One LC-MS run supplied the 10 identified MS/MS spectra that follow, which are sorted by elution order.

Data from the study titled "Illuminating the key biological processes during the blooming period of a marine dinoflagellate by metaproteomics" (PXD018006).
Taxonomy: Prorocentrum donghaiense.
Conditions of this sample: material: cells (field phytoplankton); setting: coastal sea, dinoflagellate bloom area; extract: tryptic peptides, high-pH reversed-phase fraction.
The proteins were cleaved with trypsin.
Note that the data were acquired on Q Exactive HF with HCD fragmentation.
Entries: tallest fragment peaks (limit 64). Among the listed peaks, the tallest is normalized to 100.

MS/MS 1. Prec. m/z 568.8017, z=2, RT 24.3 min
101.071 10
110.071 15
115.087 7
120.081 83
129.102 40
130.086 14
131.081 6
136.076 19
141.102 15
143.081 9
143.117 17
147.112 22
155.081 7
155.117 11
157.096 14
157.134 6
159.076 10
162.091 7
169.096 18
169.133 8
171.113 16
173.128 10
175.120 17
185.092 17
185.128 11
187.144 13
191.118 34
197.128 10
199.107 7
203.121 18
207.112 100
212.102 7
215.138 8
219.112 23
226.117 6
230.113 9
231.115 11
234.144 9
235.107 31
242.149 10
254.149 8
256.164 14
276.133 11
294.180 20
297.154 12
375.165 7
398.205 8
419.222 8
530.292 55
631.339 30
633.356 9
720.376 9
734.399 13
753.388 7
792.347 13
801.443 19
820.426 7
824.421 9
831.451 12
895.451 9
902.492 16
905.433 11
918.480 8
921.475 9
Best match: AFSPTTINTGK
Chance of being right: 99%
Could also be: none in contention
Chemical formula: C50H81N13O17
Share of listed intensity explained: 26%
Residues whose order the peaks leave open: A1-F2, T6-I7, N8-G10
Fragment ions:
F immonium 120.081
y1-18 129.102
a2 191.118
b2 219.112
y1 147.112
y1-17 130.086
y7 734.399
y8 831.451
y6 633.356
y4 419.222
y9 918.480

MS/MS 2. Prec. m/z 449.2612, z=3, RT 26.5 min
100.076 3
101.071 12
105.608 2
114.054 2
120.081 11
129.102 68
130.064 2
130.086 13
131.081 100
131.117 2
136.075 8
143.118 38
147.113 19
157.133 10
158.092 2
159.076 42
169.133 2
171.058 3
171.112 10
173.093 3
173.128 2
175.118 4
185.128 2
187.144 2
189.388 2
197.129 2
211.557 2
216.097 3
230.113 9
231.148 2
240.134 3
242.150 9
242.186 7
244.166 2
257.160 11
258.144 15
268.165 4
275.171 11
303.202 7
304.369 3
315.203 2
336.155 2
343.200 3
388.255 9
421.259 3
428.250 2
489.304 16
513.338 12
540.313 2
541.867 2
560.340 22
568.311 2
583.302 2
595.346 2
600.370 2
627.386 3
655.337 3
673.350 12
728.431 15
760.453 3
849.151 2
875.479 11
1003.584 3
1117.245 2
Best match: SAALKDSIATLQK
Chance of being right: 99%
Could also be: none in contention
Chemical formula: C58H104N16O20
Share of listed intensity explained: 71%
Residues whose order the peaks leave open: S1-A2
Fragment ions:
a2 131.081
y1-18 129.102
b2 159.076
y5 560.340
y1 147.113
y4 489.304
y2-17 258.144
y1-17 130.086
Q immonium 101.071
b7 673.350
y8 875.479
y2 275.171
y2-18 257.160
internal AL-28 157.133
y3 388.255
b3 230.113
internal LQ 242.150
internal LK 242.186
b7-18 655.337
y7 760.453
b4 343.200
y9 1003.584
internal AT 173.093
b6-18 568.311
a4 315.203
internal ALKD 428.250
internal AL 185.128

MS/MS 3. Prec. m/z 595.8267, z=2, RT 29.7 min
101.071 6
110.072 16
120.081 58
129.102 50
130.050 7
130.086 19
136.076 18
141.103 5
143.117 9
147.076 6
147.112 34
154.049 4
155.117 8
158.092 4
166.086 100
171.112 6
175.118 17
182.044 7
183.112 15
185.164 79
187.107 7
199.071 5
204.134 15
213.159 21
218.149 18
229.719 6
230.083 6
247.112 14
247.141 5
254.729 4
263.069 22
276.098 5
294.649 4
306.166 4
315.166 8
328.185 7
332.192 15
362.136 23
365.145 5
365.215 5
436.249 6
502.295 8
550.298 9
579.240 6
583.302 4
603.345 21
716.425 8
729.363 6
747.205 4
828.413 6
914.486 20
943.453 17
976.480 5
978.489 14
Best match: VIDM(+15.99)LTGLQGK
Chance of being right: 99%
Could also be: none in contention
Chemical formula: C51H91N13O17S
Share of listed intensity explained: 41%
Residues whose order the peaks leave open: V1-I2, G7-L8
Fragment ions:
a2 185.164
y1-18 129.102
y1 147.112
y6 603.345
b2 213.159
y9-64 914.486
y1-17 130.086
y2 204.134
y3 332.192
y9 978.489
y5 502.295
y3-17 315.166
y7 716.425
b3 328.185
y2-17 187.107
Q immonium 101.071

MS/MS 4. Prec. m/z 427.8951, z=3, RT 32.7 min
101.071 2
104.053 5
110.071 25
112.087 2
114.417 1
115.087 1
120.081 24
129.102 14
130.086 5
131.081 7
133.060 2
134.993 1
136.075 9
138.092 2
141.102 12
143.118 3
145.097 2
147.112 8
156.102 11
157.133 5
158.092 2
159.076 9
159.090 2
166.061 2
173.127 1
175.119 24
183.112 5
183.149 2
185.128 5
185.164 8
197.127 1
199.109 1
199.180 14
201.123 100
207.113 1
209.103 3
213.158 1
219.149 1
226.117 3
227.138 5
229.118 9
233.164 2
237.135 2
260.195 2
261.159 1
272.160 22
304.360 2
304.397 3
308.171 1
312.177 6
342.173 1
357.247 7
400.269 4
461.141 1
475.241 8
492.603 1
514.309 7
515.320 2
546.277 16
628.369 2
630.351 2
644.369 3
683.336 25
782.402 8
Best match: DISALVHAYHR
Chance of being right: 99%
Could also be: none in contention
Chemical formula: C57H88N18O16
Share of listed intensity explained: 63%
Residues whose order the peaks leave open: D1-I2, S3-L5
Fragment ions:
a2 201.123
y5 683.336
H immonium 110.071
y1 175.119
internal ISA 272.160
y4 546.277
internal SA 159.076
Y immonium 136.075
b2 229.118
y3 475.241
y6 782.402
internal LV-28 185.164
internal SA-28 131.081
y2 312.177
internal AL 185.128
internal AL-28 157.133
internal HA 209.103
R-17 immonium 112.087
y1-17 158.092
internal VH 237.135
internal LV 213.158
y5^2 342.173
internal VHA 308.171

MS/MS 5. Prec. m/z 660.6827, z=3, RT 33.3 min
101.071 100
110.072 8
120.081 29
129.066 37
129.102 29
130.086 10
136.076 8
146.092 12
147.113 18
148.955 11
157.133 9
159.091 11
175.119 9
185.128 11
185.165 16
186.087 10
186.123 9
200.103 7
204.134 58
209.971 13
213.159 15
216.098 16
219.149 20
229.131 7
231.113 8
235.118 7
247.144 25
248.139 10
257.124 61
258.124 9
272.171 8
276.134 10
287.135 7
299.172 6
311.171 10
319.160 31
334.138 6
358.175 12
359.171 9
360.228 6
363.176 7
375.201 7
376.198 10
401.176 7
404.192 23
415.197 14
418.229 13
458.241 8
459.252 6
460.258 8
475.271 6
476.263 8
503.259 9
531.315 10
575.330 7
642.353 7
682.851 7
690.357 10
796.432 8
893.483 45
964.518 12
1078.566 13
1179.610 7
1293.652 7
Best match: GAQFVLANTNAPHQLVDGK
Chance of being right: 99%
Could also be: none in contention
Chemical formula: C87H138N26O27
Share of listed intensity explained: 82%
Residues whose order the peaks leave open: G1-A2, H13-Q14
Fragment ions:
a2 101.071
b3 257.124
y2 204.134
y8 893.483
b2 129.066
y3 319.160
F immonium 120.081
y1-18 129.102
internal FV 247.144
b4 404.192
internal FV-28 219.149
y1 147.113
internal NT 216.098
internal VL-28 185.165
internal VL 213.159
y4 418.229
y10 1078.566
y9 964.518
internal LA 185.128
y5 531.315
internal QF 276.134
a4 376.198
y1-17 130.086
internal AN 186.087
internal PHQLVD 690.357
internal QF-28 248.139
b5 503.259
internal LA-28 157.133
y2-18 186.123
y7 796.432
H immonium 110.072
internal PHQL 476.263
internal QFV 375.201
y13^2 682.851
internal PHQLV 575.330
a3 229.131
y11 1179.610
internal PHQ 363.176
internal PH 235.118
internal ANTN 401.176
internal ANT 287.135
internal AQ 200.103
y12 1293.652
internal LAN 299.172
internal FVL 360.228

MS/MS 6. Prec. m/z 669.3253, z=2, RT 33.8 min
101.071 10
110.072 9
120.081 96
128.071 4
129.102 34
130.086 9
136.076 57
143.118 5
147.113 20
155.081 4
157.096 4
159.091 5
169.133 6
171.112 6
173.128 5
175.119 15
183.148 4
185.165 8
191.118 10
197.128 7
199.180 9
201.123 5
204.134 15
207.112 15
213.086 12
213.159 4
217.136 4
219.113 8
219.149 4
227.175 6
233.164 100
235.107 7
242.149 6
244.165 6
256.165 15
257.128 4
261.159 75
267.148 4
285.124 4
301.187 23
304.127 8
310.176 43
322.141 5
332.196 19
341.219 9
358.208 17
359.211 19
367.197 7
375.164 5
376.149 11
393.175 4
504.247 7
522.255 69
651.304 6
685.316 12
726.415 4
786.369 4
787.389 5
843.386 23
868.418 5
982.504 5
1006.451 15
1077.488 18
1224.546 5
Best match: IFAYGTYPDYK
Chance of being right: 99%
Could also be: none in contention
Chemical formula: C66H88N12O18
Share of listed intensity explained: 70%
Residues whose order the peaks leave open: P8-D9
Fragment ions:
a2 233.164
F immonium 120.081
b2 261.159
y4 522.255
Y immonium 136.076
y2 310.176
y1-18 129.102
y7 843.386
y1 147.113
b3 332.196
y9 1077.488
y8 1006.451
internal AY-28 207.112
y5 685.316
internal PD 213.086
internal YPD 376.149
internal FA-28 191.118
y1-17 130.086
internal FA 219.113
internal YGT-18 304.127
internal AY 235.107
y4-18 504.247
internal YGT 322.141
y10 1224.546
y6 786.369
internal AYGT 393.175

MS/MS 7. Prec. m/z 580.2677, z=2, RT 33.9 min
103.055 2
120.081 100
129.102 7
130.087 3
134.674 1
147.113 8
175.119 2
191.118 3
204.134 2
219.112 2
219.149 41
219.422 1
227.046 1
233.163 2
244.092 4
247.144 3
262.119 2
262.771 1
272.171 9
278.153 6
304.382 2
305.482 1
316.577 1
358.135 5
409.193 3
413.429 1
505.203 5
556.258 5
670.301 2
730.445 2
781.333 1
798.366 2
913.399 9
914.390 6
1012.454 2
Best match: FVDQNFMMK
Chance of being right: 99%
Could also be: none in contention
Chemical formula: C52H78N12O14S2
Share of listed intensity explained: 83%
Residues whose order the peaks leave open: none
Fragment ions:
F immonium 120.081
a2 219.149
y7 913.399
y1 147.113
y1-18 129.102
y2 278.153
internal DQN 358.135
internal DQNF 505.203
y4 556.258
internal DQ 244.092
y3 409.193
b2 247.144
y1-17 130.087
internal NF 262.119
y6 798.366
y5 670.301
y8 1012.454
y6-17 781.333

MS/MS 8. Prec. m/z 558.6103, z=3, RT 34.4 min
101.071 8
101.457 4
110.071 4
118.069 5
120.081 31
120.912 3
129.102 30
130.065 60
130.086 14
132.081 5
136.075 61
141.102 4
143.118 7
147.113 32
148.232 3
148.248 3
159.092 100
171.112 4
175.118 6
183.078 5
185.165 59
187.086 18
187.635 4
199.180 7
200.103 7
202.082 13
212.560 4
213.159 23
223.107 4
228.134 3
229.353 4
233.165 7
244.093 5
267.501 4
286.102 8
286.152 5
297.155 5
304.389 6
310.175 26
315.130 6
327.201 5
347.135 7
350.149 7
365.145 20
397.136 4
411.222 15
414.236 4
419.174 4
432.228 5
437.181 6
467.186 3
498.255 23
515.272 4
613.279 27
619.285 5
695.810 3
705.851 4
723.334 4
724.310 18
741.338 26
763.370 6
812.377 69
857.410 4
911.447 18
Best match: VLNSYWVAQDSTYK
Chance of being right: 99%
Could also be: none in contention
Chemical formula: C77H112N18O24
Share of listed intensity explained: 73%
Residues whose order the peaks leave open: V1-L2, Y5-W6
Fragment ions:
W immonium 159.092
y7 812.377
Y immonium 136.075
a2 185.165
y1 147.113
y1-18 129.102
y5 613.279
y6 741.338
y2 310.175
y4 498.255
b2 213.159
internal NSY 365.145
y6-17 724.310
y8 911.447
y3 411.222
y1-17 130.086
internal NS 202.082
Q immonium 101.071
internal YW 350.149
internal NSY-18 347.135
internal AQ 200.103
internal VA-28 143.118
internal AQD 315.130
internal SYW 437.181
b6 763.370
b3 327.201
internal QD 244.093
internal WV 286.152
internal VA 171.112
y6-18 723.334
b4 414.236
internal LN 228.134

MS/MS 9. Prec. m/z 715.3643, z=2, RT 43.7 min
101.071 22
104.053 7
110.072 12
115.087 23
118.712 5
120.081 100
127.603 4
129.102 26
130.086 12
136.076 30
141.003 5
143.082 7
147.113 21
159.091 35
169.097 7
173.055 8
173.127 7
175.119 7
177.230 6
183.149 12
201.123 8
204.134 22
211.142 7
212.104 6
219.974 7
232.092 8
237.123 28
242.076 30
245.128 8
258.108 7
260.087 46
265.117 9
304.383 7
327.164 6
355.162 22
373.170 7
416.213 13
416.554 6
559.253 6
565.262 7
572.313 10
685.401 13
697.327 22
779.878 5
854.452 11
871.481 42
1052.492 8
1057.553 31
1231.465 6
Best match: DGSLWWLRPDGK
Chance of being right: 99%
Could also be: none in contention
Chemical formula: C66H96N18O18
Share of listed intensity explained: 50%
Residues whose order the peaks leave open: D1-G2, P9-D10
Fragment ions:
b3 260.087
y7 871.481
W immonium 159.091
y8 1057.553
b3-18 242.076
y1-18 129.102
y2 204.134
b4-18 355.162
y1 147.113
y4 416.213
y6 685.401
y1-17 130.086
y7-17 854.452
y5 572.313
internal SL 201.123
a3 232.092
b2 173.055
b4 373.170
internal SL-28 173.127
b5 559.253

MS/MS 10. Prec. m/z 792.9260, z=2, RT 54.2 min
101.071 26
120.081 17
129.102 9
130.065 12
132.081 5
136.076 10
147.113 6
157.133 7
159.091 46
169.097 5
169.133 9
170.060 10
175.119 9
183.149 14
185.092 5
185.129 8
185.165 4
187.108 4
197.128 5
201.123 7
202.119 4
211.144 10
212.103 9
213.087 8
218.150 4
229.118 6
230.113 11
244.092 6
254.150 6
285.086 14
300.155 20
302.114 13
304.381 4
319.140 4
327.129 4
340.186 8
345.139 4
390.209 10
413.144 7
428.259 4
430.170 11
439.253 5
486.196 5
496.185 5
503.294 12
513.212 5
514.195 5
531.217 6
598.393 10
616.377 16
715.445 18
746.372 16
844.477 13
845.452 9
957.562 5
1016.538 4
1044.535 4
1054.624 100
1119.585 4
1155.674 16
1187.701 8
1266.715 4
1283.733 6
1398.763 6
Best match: WDQTPLEVILNTR
Chance of being right: 99%
Could also be: none in contention
Chemical formula: C71H113N19O22
Share of listed intensity explained: 63%
Residues whose order the peaks leave open: N11-T12
Fragment ions:
y9 1054.624
W immonium 159.091
Q immonium 101.071
y6 715.445
y5 616.377
y10 1155.674
internal PL-28 183.149
b2 302.114
y7 844.477
y4 503.294
b3 430.170
internal QT 230.113
internal PL 211.144
y3 390.209
y1 175.119
internal QT-18 212.103
internal PLE 340.186
internal EV-28 201.123
b3-17 413.144
internal DQ 244.092
y11 1283.733
b4 531.217
internal EV 229.118
y12 1398.763
y8 957.562
b4-18 513.212
b4-17 514.195
internal PLEV 439.253
internal DQT 345.139
y11-17 1266.715
internal QT-28 202.119
internal DQT-18 327.129